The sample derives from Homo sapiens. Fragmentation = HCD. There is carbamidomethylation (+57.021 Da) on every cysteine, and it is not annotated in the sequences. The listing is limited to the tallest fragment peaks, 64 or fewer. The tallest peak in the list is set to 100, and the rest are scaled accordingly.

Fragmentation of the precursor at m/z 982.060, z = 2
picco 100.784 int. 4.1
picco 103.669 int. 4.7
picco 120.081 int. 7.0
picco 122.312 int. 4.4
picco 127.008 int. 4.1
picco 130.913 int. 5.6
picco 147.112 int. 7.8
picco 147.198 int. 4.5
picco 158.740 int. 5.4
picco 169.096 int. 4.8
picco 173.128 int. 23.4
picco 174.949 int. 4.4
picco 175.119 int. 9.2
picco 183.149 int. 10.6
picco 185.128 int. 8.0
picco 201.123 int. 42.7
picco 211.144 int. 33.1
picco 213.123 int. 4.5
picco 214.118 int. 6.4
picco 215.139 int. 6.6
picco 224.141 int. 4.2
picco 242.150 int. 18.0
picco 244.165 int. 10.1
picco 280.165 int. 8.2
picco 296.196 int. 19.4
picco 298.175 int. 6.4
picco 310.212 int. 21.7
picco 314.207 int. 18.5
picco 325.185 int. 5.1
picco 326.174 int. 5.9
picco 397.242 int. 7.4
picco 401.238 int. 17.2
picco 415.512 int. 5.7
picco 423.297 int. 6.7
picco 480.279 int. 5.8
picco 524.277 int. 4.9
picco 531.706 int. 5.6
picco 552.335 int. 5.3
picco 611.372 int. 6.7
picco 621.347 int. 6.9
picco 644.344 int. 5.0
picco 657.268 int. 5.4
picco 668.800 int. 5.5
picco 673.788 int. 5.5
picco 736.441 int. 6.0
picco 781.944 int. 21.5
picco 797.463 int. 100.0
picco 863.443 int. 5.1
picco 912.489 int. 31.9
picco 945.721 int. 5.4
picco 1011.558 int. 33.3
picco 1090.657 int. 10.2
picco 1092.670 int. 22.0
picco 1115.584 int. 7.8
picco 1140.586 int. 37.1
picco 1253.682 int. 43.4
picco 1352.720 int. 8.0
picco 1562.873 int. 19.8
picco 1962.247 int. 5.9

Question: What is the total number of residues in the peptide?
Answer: Number of residues: 18.

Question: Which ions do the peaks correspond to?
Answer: a2 at 173.128, y1 at 175.119, internal PL-CO at 183.149, b2 at 201.123, internal PL at 211.144, internal IQ at 242.150, internal LSP-H2O at 280.165, b3-H2O at 296.196, internal LSP at 298.175, internal PLV at 310.212, b3 at 314.207, internal PNI at 325.185, internal SPLV at 397.242, b4 at 401.238, internal PLVL at 423.297, b5-H2O at 480.279, internal PLVLE at 552.335, b6 at 611.372, y14++ at 781.944, y7 at 797.463, y8 at 912.489, y9 at 1011.558, y10 at 1140.586, y11 at 1253.682, y14 at 1562.873

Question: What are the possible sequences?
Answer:
* SLLSPLVLEVDPNIQAVR: very strong

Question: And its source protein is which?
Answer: Keratin, type II cytoskeletal 8 (KRT8, P05787), residues 71 to 88.